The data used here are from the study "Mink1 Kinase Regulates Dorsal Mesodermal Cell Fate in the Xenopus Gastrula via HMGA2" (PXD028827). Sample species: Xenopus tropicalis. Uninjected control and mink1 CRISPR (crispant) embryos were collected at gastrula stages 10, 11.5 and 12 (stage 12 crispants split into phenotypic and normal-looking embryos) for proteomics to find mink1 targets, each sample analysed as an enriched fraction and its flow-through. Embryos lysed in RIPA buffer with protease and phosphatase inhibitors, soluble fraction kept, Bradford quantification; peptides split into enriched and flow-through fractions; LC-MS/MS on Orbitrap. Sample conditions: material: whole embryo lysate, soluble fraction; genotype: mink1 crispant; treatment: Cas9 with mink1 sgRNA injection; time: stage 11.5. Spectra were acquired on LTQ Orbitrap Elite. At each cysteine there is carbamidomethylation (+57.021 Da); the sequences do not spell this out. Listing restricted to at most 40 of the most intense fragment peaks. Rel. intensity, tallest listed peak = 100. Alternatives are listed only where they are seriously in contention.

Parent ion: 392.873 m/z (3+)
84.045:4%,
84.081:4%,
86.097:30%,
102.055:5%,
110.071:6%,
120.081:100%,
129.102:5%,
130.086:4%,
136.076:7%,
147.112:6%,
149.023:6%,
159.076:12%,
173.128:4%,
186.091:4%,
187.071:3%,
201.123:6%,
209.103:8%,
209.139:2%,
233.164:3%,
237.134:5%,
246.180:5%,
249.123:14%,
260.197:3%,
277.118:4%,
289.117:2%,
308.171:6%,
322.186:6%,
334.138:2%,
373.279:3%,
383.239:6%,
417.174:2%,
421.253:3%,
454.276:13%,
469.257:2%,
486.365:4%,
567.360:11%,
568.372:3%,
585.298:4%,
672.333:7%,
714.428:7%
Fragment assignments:
84.05 imm(E-H2O)
84.08 imm(K-NH3)
86.10 imm(L/I)
102.06 imm(E)
110.07 imm(H)
120.08 imm(F)
129.10 y1-H2O
130.09 y1-NH3
147.11 y1
159.08 int N(+0.98)A-CO
187.07 int N(+0.98)A
209.10 int AH
209.14 int HV-CO
237.13 int HV
246.18 y2
249.12 a2
277.12 b2
308.17 int AHV
322.19 int LAH
334.14 int N(+0.98)AF
383.24 y3
421.25 int LAHV
454.28 y4
469.26 int FLAH
567.36 y5
568.37 y5 13C
714.43 y6
Best hit: FEN(+0.98)AFLAHVK (prob. 99%)
Modified residues: deamidation on N3
Molecular formula: C56H81N13O15
Calculated mass: 1175.5975 Da
Explained intensity: 84%
Bonds covered: 7 of 9
Residues whose order the peaks leave open: F1-E2, N3-A4